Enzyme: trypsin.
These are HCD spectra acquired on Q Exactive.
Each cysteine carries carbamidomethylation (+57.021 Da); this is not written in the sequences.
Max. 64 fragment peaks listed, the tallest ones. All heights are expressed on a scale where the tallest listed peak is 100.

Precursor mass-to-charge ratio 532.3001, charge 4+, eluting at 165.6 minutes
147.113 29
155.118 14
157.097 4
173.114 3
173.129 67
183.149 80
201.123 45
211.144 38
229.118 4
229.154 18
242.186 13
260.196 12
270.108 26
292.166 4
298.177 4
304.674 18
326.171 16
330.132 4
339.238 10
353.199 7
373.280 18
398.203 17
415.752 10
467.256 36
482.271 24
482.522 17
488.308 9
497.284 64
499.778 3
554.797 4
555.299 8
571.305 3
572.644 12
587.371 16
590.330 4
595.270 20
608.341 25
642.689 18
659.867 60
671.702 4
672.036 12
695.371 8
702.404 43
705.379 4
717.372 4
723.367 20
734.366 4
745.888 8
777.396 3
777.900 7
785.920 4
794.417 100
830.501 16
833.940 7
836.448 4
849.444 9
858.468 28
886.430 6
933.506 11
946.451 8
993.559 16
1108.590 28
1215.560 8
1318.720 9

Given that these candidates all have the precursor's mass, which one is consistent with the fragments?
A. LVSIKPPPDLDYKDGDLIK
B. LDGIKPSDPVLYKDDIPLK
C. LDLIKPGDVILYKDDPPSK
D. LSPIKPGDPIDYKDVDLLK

Answer: D
Totals of matched b and y ions: 5 for A, 4 for B, 5 for C and 23 for D.

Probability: 99%
Identified fragments: 147.113 -> y1, 173.129 -> a2, 183.149 -> int(PI-CO), 201.123 -> b2, 211.144 -> int(PI), 229.118 -> int(ID), 242.186 -> y2-H2O, 260.196 -> y2, 270.108 -> int(PGD), 292.166 -> int(YK), 298.177 -> b3, 326.171 -> int(DPI), 330.132 -> int(DVD), 339.238 -> int(PIK), 373.280 -> y3, 398.203 -> int(KPGD), 415.752 -> y7²⁺, 482.271 -> y17⁴⁺, 482.522 -> y17⁴⁺ M+1, 488.308 -> y4, 497.284 -> y8²⁺, 554.797 -> y9²⁺, 572.644 -> y15³⁺, 587.371 -> y5, 595.270 -> int(PGDPID), 608.341 -> int(PIKPGD), 642.689 -> y17³⁺, 659.867 -> y11²⁺, 671.702 -> y18³⁺, 702.404 -> y6, 717.372 -> y12²⁺, 745.888 -> y13²⁺, 794.417 -> y14²⁺, 830.501 -> y7, 858.468 -> y15²⁺, 993.559 -> y8, 1108.590 -> y9, 1318.720 -> y11